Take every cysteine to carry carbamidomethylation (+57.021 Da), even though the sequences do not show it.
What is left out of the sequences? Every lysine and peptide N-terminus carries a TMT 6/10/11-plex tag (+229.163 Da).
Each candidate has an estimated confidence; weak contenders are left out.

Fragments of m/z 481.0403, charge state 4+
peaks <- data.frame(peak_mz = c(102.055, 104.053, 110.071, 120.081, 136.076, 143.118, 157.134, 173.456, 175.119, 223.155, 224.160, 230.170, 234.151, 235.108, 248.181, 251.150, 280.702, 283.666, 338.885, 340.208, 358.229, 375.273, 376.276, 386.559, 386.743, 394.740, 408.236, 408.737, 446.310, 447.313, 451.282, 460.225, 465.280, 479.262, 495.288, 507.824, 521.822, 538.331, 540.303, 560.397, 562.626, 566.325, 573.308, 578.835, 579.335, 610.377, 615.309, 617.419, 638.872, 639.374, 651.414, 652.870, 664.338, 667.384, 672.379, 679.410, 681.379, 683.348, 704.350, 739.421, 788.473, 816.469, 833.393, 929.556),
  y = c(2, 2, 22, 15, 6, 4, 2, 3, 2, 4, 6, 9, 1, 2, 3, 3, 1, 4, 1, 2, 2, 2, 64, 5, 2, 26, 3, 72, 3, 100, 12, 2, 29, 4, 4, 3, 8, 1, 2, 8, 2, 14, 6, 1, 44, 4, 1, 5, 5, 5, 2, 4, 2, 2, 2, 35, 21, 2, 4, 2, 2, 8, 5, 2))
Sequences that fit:
1. QHAIHIIDFGLAK (prob. 0.99)
PTMs: only the fixed ones
Chemical formula: C84[13C]8H147N21[15N]2O21
Calculated monoisotopic mass: 1920.1351 Da
Error: -1.6 ppm
Intensity explained: 80%
Measured neutral mass: 1920.132 Da
Peak annotations: 110.071 -> immonium H | 120.081 -> immonium F | 223.155 -> IH-CO internal | 224.160 -> y2++ | 230.170 -> whole tag | 251.150 -> IH internal | 280.702 -> y3++ | 283.666 -> b3++ | 340.208 -> b4++ | 358.229 -> b1 | 376.276 -> y1 | 386.559 -> b8+++ | 408.737 -> b5++ | 447.313 -> y2 | 465.280 -> b6++ | 479.262 -> HIID internal | 495.288 -> b2 | 521.822 -> b7++ | 538.331 -> a3 | 560.397 -> y3 | 566.325 -> b3 | 579.335 -> b8++ | 617.419 -> y4 | 651.414 -> a4 | 652.870 -> b9++ | 672.379 -> b10-H2O++ | 679.410 -> b4 | 681.379 -> b10++ | 788.473 -> a5 | 816.469 -> b5 | 929.556 -> b6

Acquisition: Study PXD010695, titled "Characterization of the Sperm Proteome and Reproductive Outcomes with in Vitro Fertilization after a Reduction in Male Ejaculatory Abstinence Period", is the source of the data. The material is from Homo sapiens. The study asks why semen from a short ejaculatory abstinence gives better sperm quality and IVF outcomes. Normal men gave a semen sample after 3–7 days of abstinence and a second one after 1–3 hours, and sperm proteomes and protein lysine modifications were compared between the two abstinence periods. Recorded for this sample: material: sperm from semen; clinical group: normal. Proteolytic enzyme: trypsin. Fragmentation was carried out by HCD, with Orbitrap Fusion as the instrument.